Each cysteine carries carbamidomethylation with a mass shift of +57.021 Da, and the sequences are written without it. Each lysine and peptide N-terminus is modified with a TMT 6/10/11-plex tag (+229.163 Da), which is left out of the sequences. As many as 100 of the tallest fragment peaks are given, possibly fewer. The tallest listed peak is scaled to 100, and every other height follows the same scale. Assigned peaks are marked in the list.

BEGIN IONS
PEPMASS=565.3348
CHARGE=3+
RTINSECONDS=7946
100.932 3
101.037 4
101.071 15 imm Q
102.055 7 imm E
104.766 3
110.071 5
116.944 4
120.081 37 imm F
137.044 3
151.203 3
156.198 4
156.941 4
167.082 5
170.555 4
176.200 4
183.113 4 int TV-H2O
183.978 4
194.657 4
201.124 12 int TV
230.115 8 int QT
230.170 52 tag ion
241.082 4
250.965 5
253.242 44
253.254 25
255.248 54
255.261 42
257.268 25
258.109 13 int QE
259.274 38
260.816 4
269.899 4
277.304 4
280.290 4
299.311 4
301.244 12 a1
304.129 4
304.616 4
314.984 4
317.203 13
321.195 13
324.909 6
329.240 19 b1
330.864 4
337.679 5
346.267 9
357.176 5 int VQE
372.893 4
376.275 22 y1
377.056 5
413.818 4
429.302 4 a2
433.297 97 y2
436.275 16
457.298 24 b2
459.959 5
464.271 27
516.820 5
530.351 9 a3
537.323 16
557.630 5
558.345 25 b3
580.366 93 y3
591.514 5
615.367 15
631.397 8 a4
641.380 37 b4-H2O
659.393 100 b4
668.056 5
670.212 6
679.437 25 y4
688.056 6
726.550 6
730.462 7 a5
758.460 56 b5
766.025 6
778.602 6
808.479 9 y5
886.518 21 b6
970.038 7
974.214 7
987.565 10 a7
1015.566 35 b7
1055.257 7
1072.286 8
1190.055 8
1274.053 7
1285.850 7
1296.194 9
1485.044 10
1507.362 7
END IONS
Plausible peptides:
#1 VQTTVQEVFGK (almost certain)
Modified residues: only the fixed ones | Elemental formula: C71[13C]8H130N16[15N]2O22 | Error: +0.6 ppm | Organism: Mytilus galloprovincialis | Measured neutral mass: 1692.983 Da | Order not fixed by the main ion series: none

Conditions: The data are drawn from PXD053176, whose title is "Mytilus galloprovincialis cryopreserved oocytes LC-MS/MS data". Species sampled: Mytilus galloprovincialis. Sample conditions: material: oocytes; multiplexed conditions: seawater control, DMSO 1.5 M, ethylene glycol 1.5 M, each cryoprotectant with flash freezing or monitored slow freezing; fraction: 6. The protease used was trypsin. Data acquired on LTQ Orbitrap Elite.